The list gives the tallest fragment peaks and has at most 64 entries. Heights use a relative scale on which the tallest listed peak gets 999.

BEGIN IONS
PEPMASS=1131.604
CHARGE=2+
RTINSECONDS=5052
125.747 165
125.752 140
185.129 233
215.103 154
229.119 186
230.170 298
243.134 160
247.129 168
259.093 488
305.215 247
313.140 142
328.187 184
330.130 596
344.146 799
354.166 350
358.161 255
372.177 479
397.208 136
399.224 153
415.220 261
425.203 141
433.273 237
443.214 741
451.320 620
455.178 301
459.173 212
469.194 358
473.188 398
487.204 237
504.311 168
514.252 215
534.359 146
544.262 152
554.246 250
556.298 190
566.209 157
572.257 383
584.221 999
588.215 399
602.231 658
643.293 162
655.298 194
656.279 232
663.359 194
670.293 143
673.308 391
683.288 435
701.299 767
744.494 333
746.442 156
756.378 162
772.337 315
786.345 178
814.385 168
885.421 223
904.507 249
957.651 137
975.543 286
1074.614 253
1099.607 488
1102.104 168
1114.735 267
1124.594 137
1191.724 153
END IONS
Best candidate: [TMTpro]-TEQLQAVLC[Carbamidomethyl]STM[Oxidation]EK[TMTpro]
Estimated probability: 90%
Mods: a TMTpro tag on the N-terminus, carbamidomethylation on C9, oxidation on M12 and a TMTpro tag on K14 | Molecular formula: C83[13C]14H166N20[15N]4O32S2 | Calculated mass: 2261.1893 Da | Matched intensity: 13% | Backbone bonds with an ion: 5 of 13 | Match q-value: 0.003 | Protein match: WD repeat-containing protein 18 (WDR18, Q9BV38) | Residues: 376-389 | Taxon: Homo sapiens | Residues whose order the peaks leave open: T1-Q3, L4-Q5, L8-E13
Peak assignments: 451.320 is y1, 1099.607 is p-CH4SO++, 975.543 is b6, 1074.614 is b7, 904.507 is b5, 305.215 is intact tag, 663.359 is b3, 1124.594 is y7-CH4SO

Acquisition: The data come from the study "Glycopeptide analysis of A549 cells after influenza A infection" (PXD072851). Digestion was done with trypsin. Fragmented using HCD.